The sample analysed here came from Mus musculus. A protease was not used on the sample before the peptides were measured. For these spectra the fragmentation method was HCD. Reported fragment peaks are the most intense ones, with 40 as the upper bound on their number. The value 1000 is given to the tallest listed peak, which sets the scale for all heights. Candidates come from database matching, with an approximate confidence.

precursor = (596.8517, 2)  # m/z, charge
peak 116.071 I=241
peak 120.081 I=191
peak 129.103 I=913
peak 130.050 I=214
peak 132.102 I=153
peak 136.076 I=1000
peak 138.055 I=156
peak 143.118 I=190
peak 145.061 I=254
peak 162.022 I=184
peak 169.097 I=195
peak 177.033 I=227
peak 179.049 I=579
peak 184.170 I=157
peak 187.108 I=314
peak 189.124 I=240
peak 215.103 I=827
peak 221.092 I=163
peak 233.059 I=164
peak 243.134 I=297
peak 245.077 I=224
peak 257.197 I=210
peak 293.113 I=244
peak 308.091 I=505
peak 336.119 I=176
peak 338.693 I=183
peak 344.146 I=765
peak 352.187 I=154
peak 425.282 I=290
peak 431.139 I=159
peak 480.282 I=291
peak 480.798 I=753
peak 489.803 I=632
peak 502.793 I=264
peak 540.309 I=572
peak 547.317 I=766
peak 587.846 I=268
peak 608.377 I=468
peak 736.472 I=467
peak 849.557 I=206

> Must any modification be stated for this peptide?
None.

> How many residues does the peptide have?
Residue count: 10.

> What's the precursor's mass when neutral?
It comes to 1191.689 Da, via (m/z − 1.00728) × 2.

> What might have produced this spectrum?
1. VDELKKKYGI (0.99)

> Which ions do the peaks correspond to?
132.10,y1
136.08,Imm-Y
187.11,a2
189.12,y2
215.10,b2
221.09,internal YG
243.13,internal EL
245.08,internal DE
257.20,internal KK
344.15,b3
352.19,y3
425.28,y7++
480.28,y4
480.80,y8-H2O++
489.80,y8++
502.79,b8++
547.32,y9++
587.85,precursor-H2O++
608.38,y5
736.47,y6
849.56,y7

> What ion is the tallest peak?
m/z 136.076: Imm-Y, the immonium ion of tyrosine.

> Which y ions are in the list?
y1, y2, y3, y4, y5, y6, y7, y8 and y9.

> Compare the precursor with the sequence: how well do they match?
Calculation gives m/z 596.8504, hence an error of +2.1 ppm.

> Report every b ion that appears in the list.
b2, b3 and b8.